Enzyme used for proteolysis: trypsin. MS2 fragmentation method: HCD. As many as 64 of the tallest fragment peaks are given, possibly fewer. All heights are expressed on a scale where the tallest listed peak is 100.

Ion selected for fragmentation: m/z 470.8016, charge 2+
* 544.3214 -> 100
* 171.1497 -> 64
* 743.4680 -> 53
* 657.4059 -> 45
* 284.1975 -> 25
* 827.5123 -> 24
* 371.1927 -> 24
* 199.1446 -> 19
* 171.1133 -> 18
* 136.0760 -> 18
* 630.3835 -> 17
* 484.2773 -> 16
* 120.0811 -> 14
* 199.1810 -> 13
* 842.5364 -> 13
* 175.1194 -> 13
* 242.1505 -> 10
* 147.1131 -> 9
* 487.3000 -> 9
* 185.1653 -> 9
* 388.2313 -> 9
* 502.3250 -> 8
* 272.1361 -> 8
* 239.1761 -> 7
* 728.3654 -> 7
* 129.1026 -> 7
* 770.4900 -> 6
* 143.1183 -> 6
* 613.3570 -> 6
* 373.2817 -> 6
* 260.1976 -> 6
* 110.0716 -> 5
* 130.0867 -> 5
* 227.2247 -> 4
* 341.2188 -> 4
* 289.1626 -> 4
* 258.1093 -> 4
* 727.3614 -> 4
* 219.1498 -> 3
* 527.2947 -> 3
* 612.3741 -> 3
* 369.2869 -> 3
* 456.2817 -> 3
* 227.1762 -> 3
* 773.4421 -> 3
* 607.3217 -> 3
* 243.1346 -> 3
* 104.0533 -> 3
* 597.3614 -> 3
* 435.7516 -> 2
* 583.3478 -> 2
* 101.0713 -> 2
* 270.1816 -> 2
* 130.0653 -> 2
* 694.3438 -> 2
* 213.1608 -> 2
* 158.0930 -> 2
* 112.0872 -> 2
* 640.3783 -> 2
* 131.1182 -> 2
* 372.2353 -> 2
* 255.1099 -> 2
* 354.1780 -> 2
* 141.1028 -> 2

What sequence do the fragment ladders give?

The neutral mass is 939.589 Da for the 2+ precursor at m/z 470.8016.

Here is the y series, read from the C-terminus and starting from water plus a proton (19.018):
y1 175.1194: +156.1016 = R
y2 289.1626: +114.0432 = N
y3 388.2313: +99.0687 = V
y4 487.3000: +99.0687 = V
y5 544.3214: +57.0214 = G
y6 657.4059: +113.0845 = L/I
y7 770.4900: +113.0841 = L/I
y8 827.5123: +57.0223 = G
How far from the last y ion to MH+? 113.08 = L/I

b ladder (N-terminus first), start = proton (1.007):
b2 171.1133: +170.1060 = perhaps A + V, or G + L/I (order unknown)
b3 284.1975: +113.0842 = L/I

LGLIGVVNR matches; calculated mass 939.587 Da. The mass differences alone cannot distinguish L from I.

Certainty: 85%
Other possibilities: LGIIGVVNR - 10%
Ion assignments for the first candidate: 544.3214 y(5), 171.1497 VV-CO internal, 657.4059 y(6), 284.1975 b(3), 827.5123 y(8), 199.1446 VV internal, 171.1133 b(2), 199.1810 LI-CO internal, 175.1194 y(1), 487.3000 y(4), 388.2313 y(3), 272.1361 y(2)-NH3, 770.4900 y(7), 143.1183 a(2), 341.2188 GLIG internal, 289.1626 y(2), 527.2947 y(5)-NH3, 227.1762 LI internal, 270.1816 IGV internal, 158.0930 y(1)-NH3, 112.0872 immonium R-NH3, 640.3783 y(6)-NH3